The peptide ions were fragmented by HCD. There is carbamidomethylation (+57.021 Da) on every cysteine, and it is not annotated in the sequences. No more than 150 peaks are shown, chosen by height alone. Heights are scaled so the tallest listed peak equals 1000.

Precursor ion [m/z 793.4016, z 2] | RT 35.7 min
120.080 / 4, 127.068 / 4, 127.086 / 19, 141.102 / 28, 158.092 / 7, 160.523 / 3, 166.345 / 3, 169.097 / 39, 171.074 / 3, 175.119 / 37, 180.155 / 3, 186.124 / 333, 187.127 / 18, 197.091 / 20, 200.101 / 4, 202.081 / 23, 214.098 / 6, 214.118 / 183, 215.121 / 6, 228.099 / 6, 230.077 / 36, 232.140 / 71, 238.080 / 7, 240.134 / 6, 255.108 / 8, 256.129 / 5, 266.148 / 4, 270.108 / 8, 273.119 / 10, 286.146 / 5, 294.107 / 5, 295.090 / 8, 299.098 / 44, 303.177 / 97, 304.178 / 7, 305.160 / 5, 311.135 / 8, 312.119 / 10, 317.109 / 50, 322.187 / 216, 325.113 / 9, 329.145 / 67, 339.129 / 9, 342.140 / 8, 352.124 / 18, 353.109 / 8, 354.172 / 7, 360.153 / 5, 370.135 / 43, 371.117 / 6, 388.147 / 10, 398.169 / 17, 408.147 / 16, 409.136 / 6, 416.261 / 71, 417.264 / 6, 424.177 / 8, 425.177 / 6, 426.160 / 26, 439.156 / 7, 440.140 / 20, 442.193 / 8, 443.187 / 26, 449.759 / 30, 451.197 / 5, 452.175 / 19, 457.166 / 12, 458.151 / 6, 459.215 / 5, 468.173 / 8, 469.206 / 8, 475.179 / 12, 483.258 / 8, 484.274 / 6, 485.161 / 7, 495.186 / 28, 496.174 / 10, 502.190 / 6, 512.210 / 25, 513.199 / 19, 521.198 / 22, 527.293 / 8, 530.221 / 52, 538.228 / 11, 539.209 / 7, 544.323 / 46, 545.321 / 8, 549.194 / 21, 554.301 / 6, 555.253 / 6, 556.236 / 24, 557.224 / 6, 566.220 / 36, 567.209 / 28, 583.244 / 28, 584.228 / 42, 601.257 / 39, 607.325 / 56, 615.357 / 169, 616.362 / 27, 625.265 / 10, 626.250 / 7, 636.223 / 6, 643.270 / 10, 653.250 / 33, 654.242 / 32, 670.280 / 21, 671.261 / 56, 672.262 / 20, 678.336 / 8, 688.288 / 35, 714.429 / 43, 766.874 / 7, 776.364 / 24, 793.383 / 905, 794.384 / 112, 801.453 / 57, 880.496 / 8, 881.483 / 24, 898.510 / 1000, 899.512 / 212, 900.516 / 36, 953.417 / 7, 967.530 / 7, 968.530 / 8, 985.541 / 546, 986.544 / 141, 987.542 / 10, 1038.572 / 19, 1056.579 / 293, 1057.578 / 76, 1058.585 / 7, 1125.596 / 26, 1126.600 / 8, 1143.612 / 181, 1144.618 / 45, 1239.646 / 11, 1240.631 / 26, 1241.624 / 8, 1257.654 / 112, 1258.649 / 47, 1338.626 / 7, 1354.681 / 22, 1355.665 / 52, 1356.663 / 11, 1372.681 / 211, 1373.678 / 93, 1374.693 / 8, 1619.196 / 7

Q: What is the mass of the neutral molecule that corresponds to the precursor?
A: Mass (neutral) 1584.789 Da, computed as (m/z − 1.00728) × 2.

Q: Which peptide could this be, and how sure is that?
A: {"NVDNSASPSVAQLAGR": 0.99}

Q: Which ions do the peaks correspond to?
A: 158.092 is y1-NH3; 175.119 is y1; 186.124 is a2; 187.127 is a2 M+1; 197.091 is b2-NH3; 200.101 is int(AQ); 202.081 is int(NS); 214.118 is b2; 215.121 is b2 M+1; 230.077 is int(DN); 232.140 is y2; 255.108 is int(NSA-H2O); 256.129 is int(ASP); 273.119 is int(NSA); 299.098 is int(DNS-H2O); 303.177 is y3; 304.178 is y3 M+1; 311.135 is b3-H2O; 312.119 is b3-NH3; 317.109 is int(DNS); 329.145 is b3; 360.153 is int(NSAS); 388.147 is int(DNSA); 416.261 is y4; 417.264 is y4 M+1; 426.160 is b4-NH3; 443.187 is b4; 449.759 is y9++; 483.258 is int(PSVAQ); 484.274 is y10-H2O++; 512.210 is b5-H2O; 513.199 is b5-NH3; 527.293 is y5-NH3; 530.221 is b5; 544.323 is y5; 545.321 is y5 M+1; 583.244 is b6-H2O; 584.228 is b6-NH3; 601.257 is b6; 615.357 is y6; 616.362 is y6 M+1; 670.280 is b7-H2O; 671.261 is b7-NH3; 672.262 is b7-NH3 M+1; 678.336 is y14-NH3++; 688.288 is b7; 714.429 is y7; 801.453 is y8; 880.496 is y9-H2O; 881.483 is y9-NH3; 898.510 is y9; 899.512 is y9 M+1; 900.516 is y9 M+2; 967.530 is y10-H2O; 968.530 is y10-H2O M+1; 985.541 is y10; 986.544 is y10 M+1; 987.542 is y10 M+2; 1038.572 is y11-H2O; 1056.579 is y11; 1057.578 is y11 M+1; 1058.585 is y11 M+2; 1125.596 is y12-H2O; 1126.600 is y12-H2O M+1; 1143.612 is y12; 1144.618 is y12 M+1; 1239.646 is y13-H2O; 1240.631 is y13-NH3; 1257.654 is y13; 1258.649 is y13 M+1; 1355.665 is y14-NH3; 1356.663 is y14-NH3 M+1; 1372.681 is y14; 1373.678 is y14 M+1

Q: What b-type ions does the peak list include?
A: b2, b3, b4, b5, b6 and b7.

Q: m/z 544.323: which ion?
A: The ion y5 gives the peak at m/z 544.323; it corresponds to the last 5 residues (QLAGR), charge 1+.